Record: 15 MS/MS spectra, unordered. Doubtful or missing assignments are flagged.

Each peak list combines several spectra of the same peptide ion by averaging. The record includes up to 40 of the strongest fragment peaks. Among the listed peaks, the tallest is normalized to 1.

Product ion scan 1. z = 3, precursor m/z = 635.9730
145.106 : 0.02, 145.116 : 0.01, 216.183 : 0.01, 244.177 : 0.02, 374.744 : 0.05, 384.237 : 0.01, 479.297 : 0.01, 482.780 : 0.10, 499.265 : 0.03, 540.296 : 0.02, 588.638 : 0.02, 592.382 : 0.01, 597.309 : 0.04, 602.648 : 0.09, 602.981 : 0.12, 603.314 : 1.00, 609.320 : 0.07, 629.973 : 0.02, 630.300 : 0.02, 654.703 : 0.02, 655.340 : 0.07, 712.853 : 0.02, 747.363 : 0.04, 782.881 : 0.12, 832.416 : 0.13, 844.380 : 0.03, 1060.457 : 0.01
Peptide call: [iTRAQ4plex]-VAS[Phospho]DTEDTDRITSK[iTRAQ4plex]
Estimated confidence: 0.99
Elemental formula: C69[13C]6H129N20[15N]2O33P; Explained intensity: 77%
Peak annotations: 145.106 cleaved tag; 216.183 a1; 244.177 b1; 374.744 y5++; 384.237 b3-H3PO4; 479.297 y3; 482.780 y7++; 499.265 b4-H3PO4; 540.296 y8++; 592.382 y4; 603.314 prec-H3PO4+++; 629.973 prec-H2O+++; 630.300 prec-NH3+++; 655.340 y10++; 712.853 y11++; 747.363 y12-H3PO4++; 782.881 y13-H3PO4++; 844.380 b7-H3PO4; 1060.457 b9-H3PO4

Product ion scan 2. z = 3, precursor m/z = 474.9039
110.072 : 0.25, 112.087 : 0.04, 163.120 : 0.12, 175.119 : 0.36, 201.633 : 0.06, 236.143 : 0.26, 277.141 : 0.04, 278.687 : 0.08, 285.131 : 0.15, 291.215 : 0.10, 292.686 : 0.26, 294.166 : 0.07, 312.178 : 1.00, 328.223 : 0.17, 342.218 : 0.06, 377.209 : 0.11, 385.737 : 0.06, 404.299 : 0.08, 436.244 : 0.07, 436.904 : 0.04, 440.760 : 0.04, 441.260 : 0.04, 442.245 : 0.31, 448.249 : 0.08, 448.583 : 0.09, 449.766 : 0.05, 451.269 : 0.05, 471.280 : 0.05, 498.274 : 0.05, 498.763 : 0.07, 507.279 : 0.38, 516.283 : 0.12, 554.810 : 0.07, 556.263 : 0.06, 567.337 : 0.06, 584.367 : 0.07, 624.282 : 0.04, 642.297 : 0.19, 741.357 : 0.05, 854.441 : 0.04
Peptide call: [iTRAQ4plex]-TRS[Phospho]LVSQDHR
Estimated confidence: 0.90
Also possible: [iTRAQ4plex]-T[Phospho]RSLVSQDHR [0.05]
These differ only in where the modification sits.
Elemental formula: C52[13C]3H96N20[15N]O21P; Explained intensity: 72%
Peak annotations, assuming the first: 110.072 immonium H; 112.087 immonium R-NH3; 175.119 y1; 201.633 b2++; 236.143 b3-H3PO4++; 285.131 b3++; 292.686 b4-H3PO4++; 294.166 y2-H2O; 312.178 y2; 342.218 b5-H3PO4++; 385.737 b6-H3PO4++; 442.245 prec-H3PO4+++; 449.766 b7-H3PO4++; 471.280 b3-H3PO4; 507.279 b8-H3PO4++; 556.263 b8++; 584.367 b4-H3PO4; 624.282 y5-H2O; 642.297 y5; 741.357 y6; 854.441 y7

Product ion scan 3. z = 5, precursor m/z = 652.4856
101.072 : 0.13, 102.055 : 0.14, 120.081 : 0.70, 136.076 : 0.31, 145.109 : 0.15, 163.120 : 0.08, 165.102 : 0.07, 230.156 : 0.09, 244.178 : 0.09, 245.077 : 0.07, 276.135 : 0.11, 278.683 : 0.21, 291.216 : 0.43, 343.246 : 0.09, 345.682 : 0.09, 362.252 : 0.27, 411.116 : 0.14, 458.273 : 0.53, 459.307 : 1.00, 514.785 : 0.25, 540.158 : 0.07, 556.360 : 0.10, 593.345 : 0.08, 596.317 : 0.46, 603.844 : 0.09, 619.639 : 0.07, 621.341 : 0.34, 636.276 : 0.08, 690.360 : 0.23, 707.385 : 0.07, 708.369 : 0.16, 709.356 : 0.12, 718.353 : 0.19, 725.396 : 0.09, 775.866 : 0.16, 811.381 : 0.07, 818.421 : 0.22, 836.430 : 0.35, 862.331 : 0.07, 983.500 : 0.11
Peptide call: [iTRAQ4plex]-VVDYSQFQES[Phospho]DDADEDYGRDSGPPAK[iTRAQ4plex]
Estimated confidence: 0.99
Elemental formula: C130[13C]6H201N34[15N]2O55P; Explained intensity: 88%
Peak annotations: 101.072 immonium Q; 102.055 immonium E; 120.081 immonium F; 136.076 immonium Y; 145.109 cleaved tag; 230.156 y3++; 244.178 b1; 245.077 int(DE); 276.135 int(QF); 278.683 y4++; 291.216 y1; 343.246 b2; 362.252 y2; 458.273 b3; 459.307 y3; 514.785 y9++; 556.360 y4; 593.345 a4; 596.317 y10++; 603.844 y25^5; 621.341 b4; 690.360 b5-H2O; 708.369 b5; 718.353 y12++; 775.866 y13++; 811.381 y14++; 818.421 b6-H2O; 836.430 b6; 983.500 b7

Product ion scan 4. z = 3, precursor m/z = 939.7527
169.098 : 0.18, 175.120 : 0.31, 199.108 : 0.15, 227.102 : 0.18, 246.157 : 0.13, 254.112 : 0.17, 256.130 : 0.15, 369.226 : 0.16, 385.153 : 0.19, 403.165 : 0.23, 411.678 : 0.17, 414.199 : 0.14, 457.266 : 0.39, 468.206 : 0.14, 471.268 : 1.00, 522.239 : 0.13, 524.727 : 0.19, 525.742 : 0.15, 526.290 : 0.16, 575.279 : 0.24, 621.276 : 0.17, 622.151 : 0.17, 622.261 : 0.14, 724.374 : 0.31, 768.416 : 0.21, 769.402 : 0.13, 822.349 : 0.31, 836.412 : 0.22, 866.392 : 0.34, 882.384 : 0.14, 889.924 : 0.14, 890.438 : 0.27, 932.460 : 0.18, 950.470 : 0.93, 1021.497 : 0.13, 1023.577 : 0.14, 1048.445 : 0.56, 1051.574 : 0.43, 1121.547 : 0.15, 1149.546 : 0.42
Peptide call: [iTRAQ4plex]-SRS[Phospho]PVDSPVPASM[Oxidation]FAPEPSS[Phospho]PGAAR
Estimated confidence: 0.70
Also possible: [iTRAQ4plex]-S[Phospho]RSPVDSPVPASM[Oxidation]FAPEPSS[Phospho]PGAAR [0.10]; [iTRAQ4plex]-SRS[Phospho]PVDSPVPASM[Oxidation]FAPEPS[Phospho]SPGAAR [0.05]
These differ only in where the modification sits.
Peak annotations, assuming the first: 169.098 int(PA); 175.120 y1; 199.108 int(PE-CO); 227.102 int(PE); 246.157 y2; 256.130 int(PAS); 403.165 y8-NH3++; 411.678 y8++; 457.266 b3-H3PO4; 468.206 b7-H2O++; 471.268 y5; 524.727 y10++; 525.742 b8++; 526.290 b9-H3PO4++; 575.279 b9++; 621.276 int(PASM[Oxidation]FA); 724.374 y8-H3PO4; 768.416 b6-H3PO4; 822.349 y8; 866.392 b6; 950.470 y10-H3PO4; 1048.445 y10; 1051.574 b9-H3PO4; 1121.547 a9; 1149.546 b9

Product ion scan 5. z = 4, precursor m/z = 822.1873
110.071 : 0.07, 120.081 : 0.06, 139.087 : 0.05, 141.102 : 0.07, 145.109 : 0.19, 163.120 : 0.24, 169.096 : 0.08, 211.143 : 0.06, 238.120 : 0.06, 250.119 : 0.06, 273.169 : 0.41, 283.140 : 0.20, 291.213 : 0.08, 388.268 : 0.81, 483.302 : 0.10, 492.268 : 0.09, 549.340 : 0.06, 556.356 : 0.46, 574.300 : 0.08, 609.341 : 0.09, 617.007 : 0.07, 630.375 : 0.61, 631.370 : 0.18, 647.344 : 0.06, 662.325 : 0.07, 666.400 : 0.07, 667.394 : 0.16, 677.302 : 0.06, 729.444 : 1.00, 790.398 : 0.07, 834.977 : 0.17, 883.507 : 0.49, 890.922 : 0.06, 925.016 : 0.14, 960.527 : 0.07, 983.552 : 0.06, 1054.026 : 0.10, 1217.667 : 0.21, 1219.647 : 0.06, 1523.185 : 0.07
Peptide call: [iTRAQ4plex]-QPLFVPANSGPST[Phospho]PPGLALPHAEVQPAPK[iTRAQ4plex]
Estimated confidence: 0.45
Also possible: [iTRAQ4plex]-QPLFVPANS[Phospho]GPSTPPGLALPHAEVQPAPK[iTRAQ4plex] [0.30]; [iTRAQ4plex]-QPLFVPANSGPS[Phospho]TPPGLALPHAEVQPAPK[iTRAQ4plex] [0.10]
These differ only in where the modification sits.
Peak annotations, assuming the first: 110.071 immonium H; 120.081 immonium F; 141.102 int(PA-CO); 145.109 cleaved tag; 169.096 int(PA); 211.143 int(PL); 273.169 b1; 283.140 int(PAN); 291.213 y1; 388.268 y2; 483.302 b3; 549.340 int(PPGLAL); 556.356 y4; 609.341 y10++; 630.375 b4; 631.370 b4 iso1; 662.325 int(PHAEVQ); 667.394 y5-NH3; 729.444 b5; 834.977 y15++; 883.507 y16++; 925.016 y17-H3PO4++; 983.552 y8; 1217.667 y10

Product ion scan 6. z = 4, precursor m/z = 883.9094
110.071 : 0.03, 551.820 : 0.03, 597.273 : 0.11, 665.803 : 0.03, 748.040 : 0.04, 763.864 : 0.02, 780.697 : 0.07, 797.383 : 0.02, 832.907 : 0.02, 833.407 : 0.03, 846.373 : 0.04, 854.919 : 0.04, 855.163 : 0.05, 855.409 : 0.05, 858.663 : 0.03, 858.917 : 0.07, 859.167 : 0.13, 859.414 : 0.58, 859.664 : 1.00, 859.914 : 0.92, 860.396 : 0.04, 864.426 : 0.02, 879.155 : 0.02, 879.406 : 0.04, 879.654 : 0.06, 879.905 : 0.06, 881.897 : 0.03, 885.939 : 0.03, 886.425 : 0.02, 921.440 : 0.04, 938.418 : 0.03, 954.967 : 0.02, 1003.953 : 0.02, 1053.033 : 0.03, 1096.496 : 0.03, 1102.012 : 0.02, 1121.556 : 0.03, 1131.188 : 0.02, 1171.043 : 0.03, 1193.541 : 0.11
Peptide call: [iTRAQ4plex]-TSELS[Phospho]VK[iTRAQ4plex]SC[Carbamidomethyl]ESDAPFPVHPGTPEC[Carbamidomethyl]C[Carbamidomethyl]TK[iTRAQ4plex]
Estimated confidence: 0.35
Also possible: [iTRAQ4plex]-TSELSVK[iTRAQ4plex]S[Phospho]C[Carbamidomethyl]ESDAPFPVHPGTPEC[Carbamidomethyl]C[Carbamidomethyl]TK[iTRAQ4plex] [0.25]; [iTRAQ4plex]-TS[Phospho]ELSVK[iTRAQ4plex]SC[Carbamidomethyl]ESDAPFPVHPGTPEC[Carbamidomethyl]C[Carbamidomethyl]TK[iTRAQ4plex] [0.20]; [iTRAQ4plex]-T[Phospho]SELSVK[iTRAQ4plex]SC[Carbamidomethyl]ESDAPFPVHPGTPEC[Carbamidomethyl]C[Carbamidomethyl]TK[iTRAQ4plex] [0.05]
These differ only in where the modification sits.
Peak annotations, assuming the first: 110.071 immonium H; 551.820 b8-H3PO4++; 597.273 y9++; 665.803 y10++; 763.864 y12++; 780.697 b18+++; 797.383 b12-H3PO4++; 832.907 b13-H3PO4++; 833.407 b13-H3PO4++ iso1; 846.373 b12++; 859.414 prec-H3PO4++++; 859.664 prec-H3PO4++++ iso1; 859.914 prec-H3PO4++++ iso2; 879.406 prec-H2O++++; 879.654 prec-NH3++++; 879.905 prec-NH3++++ iso1; 881.897 b13++; 921.440 y15++; 938.418 y6; 954.967 b15-H3PO4++; 1003.953 b15++; 1053.033 b17-H3PO4++; 1096.496 y8; 1102.012 b17++; 1121.556 b18-H3PO4++; 1193.541 y9

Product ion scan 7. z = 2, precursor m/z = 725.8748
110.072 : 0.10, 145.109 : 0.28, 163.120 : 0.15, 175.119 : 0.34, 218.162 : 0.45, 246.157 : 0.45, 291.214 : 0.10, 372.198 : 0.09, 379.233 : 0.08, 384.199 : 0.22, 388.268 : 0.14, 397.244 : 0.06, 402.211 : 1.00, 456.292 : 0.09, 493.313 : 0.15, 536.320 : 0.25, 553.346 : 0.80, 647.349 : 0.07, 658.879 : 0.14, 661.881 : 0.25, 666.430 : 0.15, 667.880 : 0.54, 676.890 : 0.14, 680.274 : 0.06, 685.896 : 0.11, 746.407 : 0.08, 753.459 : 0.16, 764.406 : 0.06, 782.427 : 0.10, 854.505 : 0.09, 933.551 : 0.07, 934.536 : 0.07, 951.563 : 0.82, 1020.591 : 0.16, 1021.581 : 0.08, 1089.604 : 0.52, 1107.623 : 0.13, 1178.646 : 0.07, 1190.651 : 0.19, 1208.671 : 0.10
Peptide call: [iTRAQ4plex]-TSS[Phospho]PTSLPPLAR
Estimated confidence: 0.95
Elemental formula: C57[13C]3H104N16[15N]O22P; Explained intensity: 65%
Peak annotations: 145.109 cleaved tag; 175.119 y1; 218.162 a1; 246.157 b1; 379.233 int(PPLA); 402.211 b3-H3PO4; 456.292 y4; 536.320 y5-NH3; 553.346 y5; 666.430 y6; 676.890 prec-H3PO4++; 680.274 b5-H2O; 753.459 y7; 854.505 y8; 933.551 y9-H2O; 934.536 y9-NH3; 951.563 y9; 1020.591 y10-H3PO4; 1021.581 y10-H3PO4 iso1; 1107.623 b10-H3PO4; 1178.646 b11-H3PO4

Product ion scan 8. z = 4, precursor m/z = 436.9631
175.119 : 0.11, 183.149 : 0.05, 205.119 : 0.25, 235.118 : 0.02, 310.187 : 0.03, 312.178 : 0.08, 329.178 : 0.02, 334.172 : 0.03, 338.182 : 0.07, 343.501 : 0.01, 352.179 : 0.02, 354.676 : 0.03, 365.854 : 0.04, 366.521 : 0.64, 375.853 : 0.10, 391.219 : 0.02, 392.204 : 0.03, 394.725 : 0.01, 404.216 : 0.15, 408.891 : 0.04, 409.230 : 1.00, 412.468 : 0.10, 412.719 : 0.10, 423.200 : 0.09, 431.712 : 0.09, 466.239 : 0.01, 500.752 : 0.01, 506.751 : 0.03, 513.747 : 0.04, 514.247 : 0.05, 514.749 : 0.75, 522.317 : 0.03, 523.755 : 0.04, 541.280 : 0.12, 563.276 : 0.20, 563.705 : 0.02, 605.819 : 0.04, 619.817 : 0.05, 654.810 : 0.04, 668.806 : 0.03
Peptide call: unidentified

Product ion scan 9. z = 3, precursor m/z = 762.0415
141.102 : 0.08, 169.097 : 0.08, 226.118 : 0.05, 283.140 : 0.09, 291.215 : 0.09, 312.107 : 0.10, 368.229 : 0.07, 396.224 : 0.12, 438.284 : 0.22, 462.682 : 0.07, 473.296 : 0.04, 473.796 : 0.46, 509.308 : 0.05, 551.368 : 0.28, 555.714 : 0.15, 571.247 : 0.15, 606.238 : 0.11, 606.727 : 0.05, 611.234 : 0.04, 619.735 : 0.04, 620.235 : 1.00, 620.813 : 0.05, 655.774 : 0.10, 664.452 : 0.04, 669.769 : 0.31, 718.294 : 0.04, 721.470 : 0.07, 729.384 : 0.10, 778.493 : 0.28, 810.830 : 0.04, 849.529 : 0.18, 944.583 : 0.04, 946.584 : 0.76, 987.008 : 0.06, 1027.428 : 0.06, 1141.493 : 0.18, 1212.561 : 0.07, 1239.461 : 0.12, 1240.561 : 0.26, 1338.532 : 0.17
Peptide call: [iTRAQ4plex]-S[Phospho]PDREDGEEVPAGGILFK[iTRAQ4plex]
Estimated confidence: 0.99
Elemental formula: C91[13C]6H155N24[15N]2O35P; Explained intensity: 90%
Peak annotations: 141.102 int(PA-CO); 169.097 int(PA); 226.118 int(PAG); 283.140 int(PAGG); 291.215 y1; 312.107 b1; 396.224 int(PAGGI); 438.284 y2; 462.682 b6++; 473.796 y8++; 509.308 int(PAGGIL); 551.368 y3; 555.714 b8++; 571.247 b9-H3PO4++; 611.234 b9-H2O++; 620.235 b9++; 664.452 y4; 669.769 b10++; 718.294 b11++; 721.470 y5; 729.384 prec-H3PO4+++; 778.493 y6; 810.830 b14++; 849.529 y7; 946.584 y8; 987.008 y17++; 1141.493 b9-H3PO4; 1239.461 b9; 1240.561 b10-H3PO4; 1338.532 b10

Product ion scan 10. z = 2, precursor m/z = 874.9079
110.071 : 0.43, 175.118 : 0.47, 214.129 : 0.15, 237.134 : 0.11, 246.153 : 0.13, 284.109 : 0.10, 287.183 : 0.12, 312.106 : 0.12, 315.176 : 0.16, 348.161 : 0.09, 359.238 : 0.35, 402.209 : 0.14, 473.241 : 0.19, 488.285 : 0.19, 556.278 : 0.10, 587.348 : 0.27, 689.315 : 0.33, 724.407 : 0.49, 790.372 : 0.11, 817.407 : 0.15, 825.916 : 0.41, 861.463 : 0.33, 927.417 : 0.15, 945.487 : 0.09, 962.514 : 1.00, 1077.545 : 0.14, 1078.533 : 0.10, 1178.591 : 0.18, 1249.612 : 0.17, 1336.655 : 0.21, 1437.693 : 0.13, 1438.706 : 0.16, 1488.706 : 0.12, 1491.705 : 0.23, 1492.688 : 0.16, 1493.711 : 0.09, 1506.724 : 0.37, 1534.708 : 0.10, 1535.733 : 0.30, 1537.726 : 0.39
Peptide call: [iTRAQ4plex]-S[Phospho]TSATDTHHVELAR
Estimated confidence: 0.98
Elemental formula: C66[13C]3H114N22[15N]O28P; Explained intensity: 74%
Peak annotations: 110.071 immonium H; 175.118 y1; 237.134 int(HV); 246.153 y2; 284.109 a1; 312.106 b1; 315.176 b2-H3PO4; 359.238 y3; 402.209 b3-H3PO4; 473.241 b4-H3PO4; 488.285 y4; 587.348 y5; 689.315 b6-H3PO4; 724.407 y6; 790.372 b7-H3PO4; 825.916 prec-H3PO4++; 861.463 y7; 927.417 b8-H3PO4; 945.487 y8-NH3; 962.514 y8; 1077.545 y9; 1078.533 y9 iso1; 1178.591 y10; 1249.612 y11; 1336.655 y12; 1437.693 y13; 1438.706 y13 iso1

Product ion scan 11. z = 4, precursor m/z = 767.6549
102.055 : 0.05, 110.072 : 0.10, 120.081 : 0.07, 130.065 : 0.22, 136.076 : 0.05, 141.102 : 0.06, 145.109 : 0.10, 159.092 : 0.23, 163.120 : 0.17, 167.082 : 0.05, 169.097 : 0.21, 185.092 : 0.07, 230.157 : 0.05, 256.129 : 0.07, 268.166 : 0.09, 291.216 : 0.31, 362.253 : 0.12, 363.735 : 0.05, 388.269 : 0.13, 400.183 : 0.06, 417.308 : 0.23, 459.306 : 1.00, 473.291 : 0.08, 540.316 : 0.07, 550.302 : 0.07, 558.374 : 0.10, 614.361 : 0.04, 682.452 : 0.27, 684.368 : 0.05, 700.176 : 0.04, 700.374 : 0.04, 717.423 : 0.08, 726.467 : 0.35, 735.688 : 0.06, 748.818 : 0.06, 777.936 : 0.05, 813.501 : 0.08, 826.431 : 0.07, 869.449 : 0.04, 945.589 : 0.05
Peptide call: [iTRAQ4plex]-K[iTRAQ4plex]PPAPPS[Phospho]PVQSQSPSTNWSPAVPAK[iTRAQ4plex]
Estimated confidence: 0.85
Elemental formula: C127[13C]9H216N34[15N]3O41P; Explained intensity: 73%
Peak annotations: 141.102 int(PA-CO); 145.109 cleaved tag; 159.092 immonium W; 167.082 int(SP-H2O); 169.097 int(PA); 185.092 int(SP); 230.157 y3++; 256.129 int(SPA); 268.166 int(PAV); 291.216 y1; 362.253 y2; 363.735 y6++; 400.183 int(SQSP); 417.308 b1; 459.306 y3; 473.291 b7-H3PO4++; 558.374 y4; 682.452 b4; 684.368 b10++; 726.467 y6; 813.501 y7; 826.431 b13-H2O++

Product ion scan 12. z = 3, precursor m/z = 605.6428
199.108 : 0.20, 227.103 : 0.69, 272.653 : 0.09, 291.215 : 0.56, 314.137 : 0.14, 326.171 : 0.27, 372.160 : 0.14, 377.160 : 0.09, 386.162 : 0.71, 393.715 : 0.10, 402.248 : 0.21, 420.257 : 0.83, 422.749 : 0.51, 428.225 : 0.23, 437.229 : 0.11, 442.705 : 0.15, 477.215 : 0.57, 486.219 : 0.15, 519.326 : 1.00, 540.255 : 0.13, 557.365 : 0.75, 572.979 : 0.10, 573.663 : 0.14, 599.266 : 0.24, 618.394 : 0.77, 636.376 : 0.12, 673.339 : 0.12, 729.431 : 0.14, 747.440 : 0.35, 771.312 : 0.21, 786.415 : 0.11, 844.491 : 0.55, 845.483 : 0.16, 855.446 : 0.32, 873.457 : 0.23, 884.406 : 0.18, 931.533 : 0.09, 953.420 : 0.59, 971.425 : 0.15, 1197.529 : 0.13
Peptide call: [iTRAQ4plex]-RSS[Phospho]SELSPEVVEK[iTRAQ4plex]
Estimated confidence: 0.40
Also possible: [iTRAQ4plex]-RSSS[Phospho]ELSPEVVEK[iTRAQ4plex] [0.30]; [iTRAQ4plex]-RS[Phospho]SSELSPEVVEK[iTRAQ4plex] [0.25]
These differ only in where the modification sits.
Peak annotations, assuming the first: 199.108 int(PE-CO); 227.103 int(PE); 272.653 b4-H3PO4++; 291.215 y1; 314.137 int(SPE); 326.171 int(PEV); 377.160 b5-H2O++; 386.162 b5++; 393.715 b6-H3PO4++; 402.248 y2-H2O; 420.257 y2; 422.749 y6++; 437.229 b7-H3PO4++; 442.705 b6++; 477.215 b7-H2O++; 486.219 b7++; 519.326 y3; 572.979 prec-H3PO4+++; 599.266 b9++; 618.394 y4; 673.339 b5-H3PO4; 729.431 y5-H2O; 747.440 y5; 771.312 b5; 786.415 b6-H3PO4; 844.491 y6; 845.483 y6 iso1; 873.457 b7-H3PO4; 884.406 b6; 931.533 y7; 953.420 b7-H2O; 971.425 b7; 1197.529 b9

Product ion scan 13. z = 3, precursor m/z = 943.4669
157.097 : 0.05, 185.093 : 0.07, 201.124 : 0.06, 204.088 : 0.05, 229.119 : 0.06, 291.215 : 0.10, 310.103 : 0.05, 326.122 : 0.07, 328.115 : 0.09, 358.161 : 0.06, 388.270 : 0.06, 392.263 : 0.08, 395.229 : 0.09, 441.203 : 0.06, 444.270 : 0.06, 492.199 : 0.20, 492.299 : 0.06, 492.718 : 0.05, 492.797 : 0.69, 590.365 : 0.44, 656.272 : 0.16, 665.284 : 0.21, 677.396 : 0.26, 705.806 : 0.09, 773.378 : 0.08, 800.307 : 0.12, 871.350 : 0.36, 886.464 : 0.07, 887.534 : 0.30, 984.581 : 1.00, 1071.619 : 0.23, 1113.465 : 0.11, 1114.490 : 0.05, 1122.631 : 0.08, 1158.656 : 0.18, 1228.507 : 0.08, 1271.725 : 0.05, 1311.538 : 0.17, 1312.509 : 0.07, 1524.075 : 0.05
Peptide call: [iTRAQ4plex]-T[Phospho]PS[Phospho]PLALEDTVELSSPPLSPTTK[iTRAQ4plex]
Estimated confidence: 0.99
Elemental formula: C113[13C]6H200N26[15N]2O46P2; Explained intensity: 82%
Peak annotations: 157.097 int(SP-CO); 185.093 int(SP); 201.124 int(TV); 229.119 int(VE); 291.215 y1; 326.122 b1; 358.161 int(LED); 392.263 y2; 395.229 int(SPPL); 444.270 y7++; 492.199 b3-H3PO4; 492.797 y8++; 590.365 y4; 677.396 y5; 773.378 b6-H3PO4; 800.307 b5; 871.350 b6; 886.464 b7-H3PO4; 887.534 y7; 984.581 y8; 1071.619 y9; 1113.465 b8; 1158.656 y10; 1228.507 b9; 1271.725 y11; 1311.538 b10-H2O

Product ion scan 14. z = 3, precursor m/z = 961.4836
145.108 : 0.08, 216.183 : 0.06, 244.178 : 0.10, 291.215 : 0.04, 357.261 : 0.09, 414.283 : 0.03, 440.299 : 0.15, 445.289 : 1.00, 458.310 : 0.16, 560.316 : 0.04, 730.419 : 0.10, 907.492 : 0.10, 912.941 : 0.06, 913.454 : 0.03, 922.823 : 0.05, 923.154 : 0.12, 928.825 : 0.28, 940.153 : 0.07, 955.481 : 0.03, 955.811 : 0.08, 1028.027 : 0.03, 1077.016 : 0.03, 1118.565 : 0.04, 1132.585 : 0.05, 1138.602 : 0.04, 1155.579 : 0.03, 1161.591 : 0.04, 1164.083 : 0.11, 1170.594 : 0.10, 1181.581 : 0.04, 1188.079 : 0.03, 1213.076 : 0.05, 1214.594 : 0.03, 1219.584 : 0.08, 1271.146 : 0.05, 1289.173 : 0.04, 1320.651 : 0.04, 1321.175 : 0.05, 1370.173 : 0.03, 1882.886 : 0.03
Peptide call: [iTRAQ4plex]-VLTPTQVM[Oxidation]NRPS[Phospho]SISWDGLDPGK[iTRAQ4plex]
Estimated confidence: 0.30
Also possible: [iTRAQ4plex]-VLTPT[Phospho]QVM[Oxidation]NRPSSISWDGLDPGK[iTRAQ4plex] [0.25]; [iTRAQ4plex]-VLTPTQVM[Oxidation]NRPSS[Phospho]ISWDGLDPGK[iTRAQ4plex] [0.25]
These differ only in where the modification sits.
Peak annotations, assuming the first: 145.108 cleaved tag; 216.183 a1; 244.178 b1; 291.215 y1; 357.261 b2; 440.299 b3-H2O; 445.289 y3; 458.310 b3; 560.316 y4; 730.419 y6; 928.825 prec-H3PO4+++; 940.153 prec-CH4SO+++; 955.481 prec-H2O+++; 955.811 prec-NH3+++; 1028.027 b17-H3PO4++; 1077.016 b17++; 1118.565 y9; 1164.083 y20-H3PO4++; 1170.594 b20-H3PO4++; 1213.076 y20++; 1219.584 b20++; 1271.146 y22-H3PO4++

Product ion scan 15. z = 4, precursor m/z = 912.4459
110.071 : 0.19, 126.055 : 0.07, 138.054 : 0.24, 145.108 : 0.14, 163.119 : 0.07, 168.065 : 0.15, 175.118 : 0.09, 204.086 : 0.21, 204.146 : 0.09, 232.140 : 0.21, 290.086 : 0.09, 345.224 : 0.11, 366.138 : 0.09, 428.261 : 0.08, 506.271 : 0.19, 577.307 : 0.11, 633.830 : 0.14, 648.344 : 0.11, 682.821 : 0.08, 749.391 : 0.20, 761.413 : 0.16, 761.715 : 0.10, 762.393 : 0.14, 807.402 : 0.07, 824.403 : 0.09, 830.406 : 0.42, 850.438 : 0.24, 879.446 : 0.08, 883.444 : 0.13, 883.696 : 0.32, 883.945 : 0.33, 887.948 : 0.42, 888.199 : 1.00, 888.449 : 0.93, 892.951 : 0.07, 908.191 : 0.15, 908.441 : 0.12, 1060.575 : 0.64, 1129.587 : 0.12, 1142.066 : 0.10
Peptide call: [iTRAQ4plex]-SLTSLDTALAELRDNHSQADHS[Phospho]PLTTAAPFSR
Estimated confidence: 0.90
Elemental formula: C149[13C]3H245N45[15N]O56P; Explained intensity: 70%
Peak annotations: 110.071 immonium H; 145.108 cleaved tag; 175.118 y1; 204.146 a1; 232.140 b1; 345.224 b2; 428.261 b3-H2O; 506.271 y4; 577.307 y5; 633.830 y12-H3PO4++; 648.344 y6; 682.821 y12++; 749.391 y7; 761.413 b6; 761.715 b20+++; 807.402 b21+++; 850.438 y8; 887.948 prec-H3PO4++++; 888.199 prec-H3PO4++++ iso1; 888.449 prec-H3PO4++++ iso2; 908.191 prec-NH3++++; 908.441 prec-NH3++++ iso1; 1060.575 y10; 1129.587 y11-H3PO4; 1142.066 b20++

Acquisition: Sample source (organism): Mus musculus. The fragments were produced by HCD.